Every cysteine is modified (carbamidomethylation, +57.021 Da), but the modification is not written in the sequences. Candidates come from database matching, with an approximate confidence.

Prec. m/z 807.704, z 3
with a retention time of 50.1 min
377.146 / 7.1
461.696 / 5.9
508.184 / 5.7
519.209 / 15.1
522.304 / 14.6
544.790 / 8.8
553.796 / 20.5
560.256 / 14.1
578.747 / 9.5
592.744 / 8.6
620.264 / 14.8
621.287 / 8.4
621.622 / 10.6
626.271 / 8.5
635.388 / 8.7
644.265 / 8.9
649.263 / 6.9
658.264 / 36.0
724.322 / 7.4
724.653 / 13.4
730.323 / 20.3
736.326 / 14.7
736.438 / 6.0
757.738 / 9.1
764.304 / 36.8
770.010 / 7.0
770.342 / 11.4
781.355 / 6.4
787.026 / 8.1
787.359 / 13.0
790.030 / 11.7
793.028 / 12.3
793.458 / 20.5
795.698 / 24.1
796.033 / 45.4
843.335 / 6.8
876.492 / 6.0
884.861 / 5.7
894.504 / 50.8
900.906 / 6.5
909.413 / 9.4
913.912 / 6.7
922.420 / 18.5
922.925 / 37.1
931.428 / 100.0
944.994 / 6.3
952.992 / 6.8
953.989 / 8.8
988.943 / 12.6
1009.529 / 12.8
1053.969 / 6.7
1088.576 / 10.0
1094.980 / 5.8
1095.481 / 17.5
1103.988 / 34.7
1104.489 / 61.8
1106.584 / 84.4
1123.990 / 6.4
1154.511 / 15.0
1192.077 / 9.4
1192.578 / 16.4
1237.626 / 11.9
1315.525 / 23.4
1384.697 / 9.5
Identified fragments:
522.304  y4
635.388  y5
736.438  y6
793.458  y7
894.504  y8
1009.529  y9
1106.584  y10
553.796  y10²⁺
1237.626  y11
1384.697  y12
931.428  y16²⁺
988.943  y17²⁺
1103.988  y19²⁺
736.326  y19³⁺
1154.511  y20²⁺
770.010  y20³⁺
560.256  b5
1315.525  b11
876.492  y8-H2O
1088.576  y10-H2O
544.790  y10-H2O²⁺
922.420  y16-H2O²⁺
1094.980  y19-H2O²⁺
1095.481  y19-NH3²⁺
770.342  y20³⁺+i
922.925  y16-H2O²⁺+i
1104.489  y19²⁺+i
Interpretation: ITTEDPLNDFMPDTGTIIAYR plus a calcium ion in place of two protons (+37.947 Da), site not determined (90%)
Protein match: Pyruvate carboxylase (pycA, A0A0H3JRU9) | Position in protein: 347-367 | Organism: Staphylococcus aureus

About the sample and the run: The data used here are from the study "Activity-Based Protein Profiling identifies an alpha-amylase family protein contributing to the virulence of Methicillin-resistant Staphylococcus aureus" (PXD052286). The origin of the sample is Staphylococcus aureus. Recorded for this sample: strain: USA300 JE2; material: cells; medium: tryptic soy agar with 100 mM MgCl2; time: 24 h growth; extract: streptavidin enrichment of probe-labelled proteins. For digestion, trypsin was used. Fragmentation by CID; spectra measured on LTQ Orbitrap.